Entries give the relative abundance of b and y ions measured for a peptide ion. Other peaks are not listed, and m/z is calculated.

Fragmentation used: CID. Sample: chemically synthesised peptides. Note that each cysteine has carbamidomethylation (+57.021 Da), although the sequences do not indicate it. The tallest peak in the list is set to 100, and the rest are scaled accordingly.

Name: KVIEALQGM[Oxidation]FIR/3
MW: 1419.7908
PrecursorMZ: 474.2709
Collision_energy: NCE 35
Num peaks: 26
175.119 11 y1
228.171 2 b2
271.171 2 b5++
288.203 10 y2
291.657 6 y4++
320.168 22 y5++
327.713 27 b6++
341.255 11 b3
384.197 61 y6++
391.742 39 b7++
420.253 10 b8++
435.271 24 y3
440.739 18 y7++
493.771 8 b9++
540.779 7 y9++
541.334 77 b5
567.305 12 b10++
582.307 10 y4
597.321 5 y10++
623.847 19 b11++
639.328 100 y5
646.855 4 y11++
654.419 60 b6
767.387 28 y6
782.477 11 b7
839.499 1 b8

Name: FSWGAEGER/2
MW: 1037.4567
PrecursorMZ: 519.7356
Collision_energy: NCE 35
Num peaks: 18
175.119 3 y1
235.108 18 b2
245.616 2 y4++
304.162 2 y2
361.183 17 y3
402.685 100 y7++
421.187 4 b3
446.201 7 y8++
478.208 7 b4
490.226 21 y4
549.246 6 b5
561.263 17 y5
618.284 57 y6
678.288 17 b6
735.310 2 b7
804.363 58 y7
864.352 2 b8
891.396 9 y8

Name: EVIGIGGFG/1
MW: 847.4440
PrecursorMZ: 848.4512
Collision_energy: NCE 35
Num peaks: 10
337.151 3 y4
399.224 13 b4
450.235 8 y5
507.256 40 y6
512.308 29 b5
569.329 12 b6
620.340 51 y7
626.351 22 b7
719.409 2 y8
773.419 100 b8

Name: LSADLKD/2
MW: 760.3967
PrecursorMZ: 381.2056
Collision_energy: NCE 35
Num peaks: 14
134.045 5 y1
201.123 44 b2
262.140 3 y2
272.160 1 b3
281.148 1 y5++
314.687 5 b6++
324.664 1 y6++
375.224 17 y3
387.187 8 b4
490.251 13 y4
500.271 5 b5
561.288 100 y5
628.366 9 b6
648.320 39 y6